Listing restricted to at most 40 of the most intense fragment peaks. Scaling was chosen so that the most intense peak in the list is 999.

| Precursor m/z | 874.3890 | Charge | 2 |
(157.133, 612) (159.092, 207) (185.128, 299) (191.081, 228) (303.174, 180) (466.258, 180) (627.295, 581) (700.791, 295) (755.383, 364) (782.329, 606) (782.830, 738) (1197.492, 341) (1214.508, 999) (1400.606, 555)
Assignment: AIYWNDDDKGMTYR
Match probability: 90%
Competing matches: none in contention
Molecular formula: C77H110N20O25S | Matched intensity: 90% | Backbone bonds with an ion: 5 of 13 | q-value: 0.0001 | Protein match: Elongation factor G 1 (fusA, Q9HWD2) | Residues whose order the peaks leave open: A1-I2, N5-D8, G10-R14
Peak identities:
157.133: a2+
159.092: Imm-W
185.128: b2+
627.295: y5+
700.791: y11++
755.383: y6+
782.329: y12++
782.830: y12++ isotope
1197.492: y10-NH3+
1214.508: y10+
1400.606: y11+

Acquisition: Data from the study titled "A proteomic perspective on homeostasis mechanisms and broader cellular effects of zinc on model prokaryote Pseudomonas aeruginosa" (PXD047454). The analysed material came from Pseudomonas aeruginosa PAO1. Sample conditions: material: cells; medium: M9 minimal medium; time: 16 h (mid-log phase). Protein cleavage by trypsin. MS used: Q Exactive.